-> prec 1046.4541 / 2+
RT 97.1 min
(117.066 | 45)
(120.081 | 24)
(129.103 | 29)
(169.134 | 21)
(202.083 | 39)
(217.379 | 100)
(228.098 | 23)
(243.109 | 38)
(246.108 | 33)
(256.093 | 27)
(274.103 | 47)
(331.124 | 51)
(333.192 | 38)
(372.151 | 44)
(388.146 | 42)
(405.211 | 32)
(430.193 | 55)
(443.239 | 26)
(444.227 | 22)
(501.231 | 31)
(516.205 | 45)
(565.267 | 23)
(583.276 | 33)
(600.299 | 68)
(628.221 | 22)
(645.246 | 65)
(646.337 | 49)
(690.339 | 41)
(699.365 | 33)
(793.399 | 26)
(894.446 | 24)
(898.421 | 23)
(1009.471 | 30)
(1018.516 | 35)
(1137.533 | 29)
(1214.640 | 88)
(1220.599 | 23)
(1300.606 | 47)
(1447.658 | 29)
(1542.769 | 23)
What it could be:
1. (cam)-SENQEFYQDTFGQQWK, low
2. SE(cam)NQEFYQDTFGQQWK, very low
Positional isomers that this scan does not fully resolve.
Neutral mass: 2090.894 Da
Matched peaks under the best match: 333.192 = y2; 793.399 = y6; 894.446 = y7; 1009.471 = y8; 1137.533 = y9; 1300.606 = y10; 1447.658 = y11; 274.103 = b2; 388.146 = b3; 516.205 = b4; 645.246 = b5; 129.103 = y1-H2O; 443.239 = y3-H2O; 444.227 = y3-NH3; 256.093 = b2-H2O; 628.221 = b5-NH3; 117.066 = a1; 246.108 = a2; 243.109 = NQ internal; 372.151 = ENQ internal; 120.081 = F immonium

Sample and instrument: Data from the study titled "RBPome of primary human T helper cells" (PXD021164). The biological material was derived from Homo sapiens. Sample conditions: material: CD4+ T helper cells (TH0 culture); treatment: UV crosslinking; extract: oligo-dT RNA interactome capture eluate, RNase treated. Enzyme used for proteolysis: trypsin. Fragmentation: HCD; instrument: Q Exactive HF.